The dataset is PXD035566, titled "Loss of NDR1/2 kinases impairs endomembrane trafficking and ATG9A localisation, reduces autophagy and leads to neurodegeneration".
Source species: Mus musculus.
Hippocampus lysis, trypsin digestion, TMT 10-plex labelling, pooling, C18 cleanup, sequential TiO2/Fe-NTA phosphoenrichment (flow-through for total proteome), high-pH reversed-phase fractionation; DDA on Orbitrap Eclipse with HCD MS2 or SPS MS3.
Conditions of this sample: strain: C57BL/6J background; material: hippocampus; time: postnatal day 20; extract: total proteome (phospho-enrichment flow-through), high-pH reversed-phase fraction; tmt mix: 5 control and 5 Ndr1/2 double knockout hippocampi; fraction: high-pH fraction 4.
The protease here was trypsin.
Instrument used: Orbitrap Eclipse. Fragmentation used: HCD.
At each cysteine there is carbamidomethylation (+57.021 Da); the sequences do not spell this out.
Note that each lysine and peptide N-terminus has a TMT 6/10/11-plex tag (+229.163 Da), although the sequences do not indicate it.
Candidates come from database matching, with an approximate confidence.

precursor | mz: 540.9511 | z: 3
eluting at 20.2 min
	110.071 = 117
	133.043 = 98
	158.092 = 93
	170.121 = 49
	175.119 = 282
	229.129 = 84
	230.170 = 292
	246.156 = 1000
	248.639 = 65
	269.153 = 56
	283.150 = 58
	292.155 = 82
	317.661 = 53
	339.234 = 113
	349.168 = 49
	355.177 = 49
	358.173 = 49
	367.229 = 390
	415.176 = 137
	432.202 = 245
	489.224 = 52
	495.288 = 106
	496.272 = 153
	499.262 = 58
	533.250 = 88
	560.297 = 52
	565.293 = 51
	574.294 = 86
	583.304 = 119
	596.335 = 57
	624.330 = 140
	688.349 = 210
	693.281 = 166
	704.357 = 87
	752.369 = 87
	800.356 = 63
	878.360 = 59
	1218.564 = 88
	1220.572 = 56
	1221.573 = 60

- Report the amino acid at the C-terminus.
  Arginine, symbol R.

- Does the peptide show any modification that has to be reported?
  No, none to report.

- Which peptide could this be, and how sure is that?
  HQEHRTEIDAR
Match confidence: 99%
Other contenders: none in contention

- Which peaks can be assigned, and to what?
  y1	175.12
y2	246.16
y6	704.36
y8++	499.26
b1	367.23
b2	495.29
b3	624.33
b7++	574.29
b9++	688.35
y1-NH3	158.09
y2-NH3	229.13
b7-H2O++	565.29
a1	339.23
a3	596.34
H immonium	110.07
cleaved tag	230.17

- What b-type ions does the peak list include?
  b1, b2, b3, b7 and b9.